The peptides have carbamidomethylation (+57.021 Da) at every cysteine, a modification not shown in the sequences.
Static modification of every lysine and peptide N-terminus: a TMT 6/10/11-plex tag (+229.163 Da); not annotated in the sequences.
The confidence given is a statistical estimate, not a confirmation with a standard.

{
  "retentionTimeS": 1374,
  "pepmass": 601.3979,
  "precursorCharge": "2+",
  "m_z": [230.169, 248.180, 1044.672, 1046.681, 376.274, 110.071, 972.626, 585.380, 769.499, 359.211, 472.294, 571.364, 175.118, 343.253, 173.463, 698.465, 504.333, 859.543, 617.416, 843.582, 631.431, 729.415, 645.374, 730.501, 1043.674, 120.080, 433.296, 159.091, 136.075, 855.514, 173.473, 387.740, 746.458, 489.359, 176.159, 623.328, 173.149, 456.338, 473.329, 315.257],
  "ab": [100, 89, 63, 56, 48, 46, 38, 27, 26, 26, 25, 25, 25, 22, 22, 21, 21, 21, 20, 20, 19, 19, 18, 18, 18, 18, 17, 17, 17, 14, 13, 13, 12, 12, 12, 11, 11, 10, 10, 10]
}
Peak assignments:
* 376.274 = y1
* 489.359 = y2
* 631.431 = y4
* 746.458 = y5
* 859.543 = y6
* 343.253 = b1
* 456.338 = b2
* 571.364 = b3
* 315.257 = a1
* 230.169 = tag ion
Best candidate: IIDAAIK, probability 99%
Elemental formula: C50[13C]8H102N10[15N]2O14
Theoretical neutral mass: 1200.7848 Da
Precursor mass error: -2.9 ppm
Share of listed intensity explained: 27%
Bond coverage: 5 of 6
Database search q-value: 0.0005
From protein: J domain-containing protein (CTHT_0042190, G0SAG4)
Protein positions: 163-169

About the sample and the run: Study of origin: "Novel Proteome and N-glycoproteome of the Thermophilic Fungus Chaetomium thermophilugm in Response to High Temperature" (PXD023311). The origin of the sample is Thermochaetoides thermophila. Recorded for this sample: strain: CGMCC 3.17990; material: mycelium; medium: CCM medium; time: 3 days growth; temperature: 30, 50 and 55 °C mixed in one TMT set; fraction: 11. The peptides come from proteins digested with trypsin. For these measurements the instrument was Q Exactive Plus and fragmentation was done by HCD.